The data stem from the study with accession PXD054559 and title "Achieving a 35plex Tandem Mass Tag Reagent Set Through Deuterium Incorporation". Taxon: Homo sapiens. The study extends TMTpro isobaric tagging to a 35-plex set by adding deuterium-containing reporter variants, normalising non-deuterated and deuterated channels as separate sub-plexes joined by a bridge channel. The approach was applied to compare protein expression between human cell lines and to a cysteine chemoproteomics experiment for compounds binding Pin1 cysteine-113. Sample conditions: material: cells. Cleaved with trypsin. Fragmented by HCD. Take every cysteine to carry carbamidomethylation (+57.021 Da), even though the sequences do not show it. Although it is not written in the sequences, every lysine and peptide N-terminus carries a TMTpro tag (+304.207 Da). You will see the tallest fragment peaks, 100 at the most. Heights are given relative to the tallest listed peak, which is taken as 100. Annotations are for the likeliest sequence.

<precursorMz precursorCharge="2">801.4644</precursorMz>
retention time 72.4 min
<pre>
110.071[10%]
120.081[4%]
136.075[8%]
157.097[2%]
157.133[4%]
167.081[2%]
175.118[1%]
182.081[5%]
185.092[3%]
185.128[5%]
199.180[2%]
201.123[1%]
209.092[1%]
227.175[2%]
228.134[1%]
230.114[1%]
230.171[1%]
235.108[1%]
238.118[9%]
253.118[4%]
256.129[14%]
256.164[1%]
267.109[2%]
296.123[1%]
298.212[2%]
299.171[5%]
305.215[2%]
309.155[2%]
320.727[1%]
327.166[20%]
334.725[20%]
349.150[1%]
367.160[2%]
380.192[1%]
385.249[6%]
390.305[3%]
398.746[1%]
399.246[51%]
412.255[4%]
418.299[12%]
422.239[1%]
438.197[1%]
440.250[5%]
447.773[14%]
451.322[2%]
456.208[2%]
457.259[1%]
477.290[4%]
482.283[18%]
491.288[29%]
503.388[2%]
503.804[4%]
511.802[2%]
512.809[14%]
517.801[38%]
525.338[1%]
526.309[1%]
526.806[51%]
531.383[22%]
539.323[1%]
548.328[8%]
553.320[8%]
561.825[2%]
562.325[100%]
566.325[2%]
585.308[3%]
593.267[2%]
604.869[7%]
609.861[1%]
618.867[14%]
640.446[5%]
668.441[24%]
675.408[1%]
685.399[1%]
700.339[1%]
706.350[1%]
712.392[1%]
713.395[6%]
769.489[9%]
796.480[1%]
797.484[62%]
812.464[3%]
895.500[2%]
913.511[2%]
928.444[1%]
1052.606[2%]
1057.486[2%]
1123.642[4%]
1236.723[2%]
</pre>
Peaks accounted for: 182.08 -> y1; 253.12 -> y2; 418.30 -> b1; 531.38 -> b2; 668.44 -> b3; 797.48 -> b4; 491.29 -> b6 2+; 1052.61 -> b7; 526.81 -> b7 2+; 1123.64 -> b8; 562.33 -> b8 2+; 1236.72 -> b9; 618.87 -> b9 2+; 675.41 -> b10 2+; 235.11 -> y2-H2O; 482.28 -> b6-H2O 2+; 517.80 -> b7-H2O 2+; 553.32 -> b8-H2O 2+; 609.86 -> b9-H2O 2+; 390.31 -> a1; 503.39 -> a2; 640.45 -> a3; 769.49 -> a4; 157.10 -> internal PS-CO; 157.13 -> internal AL-CO; 167.08 -> internal PS-H2O; 185.09 -> internal PS; 185.13 -> internal AL; 199.18 -> internal LL-CO; 227.18 -> internal LL; 230.11 -> internal SAA; 238.12 -> internal PSA-H2O; 256.13 -> internal PSA; 256.16 -> internal AAL; 267.11 -> internal HE; 298.21 -> internal ALL; 327.17 -> internal PSAA; 380.19 -> internal IHE; 440.25 -> internal PSAAL; 110.07 -> immonium H; 136.08 -> immonium Y; 305.22 -> whole tag
Suggested sequence: LIHEPSAALLAY (0.99)
Mods: only the fixed ones | Calculated mass: 1600.9149 Da | Precursor error: -0.4 ppm | Protein match: Heat shock 70 kDa protein 14 (HSPA14, Q0VDF9) | Residues: 169-180 | Specificity: one end was not made by the enzyme | Residues whose order the peaks leave open: P5-S6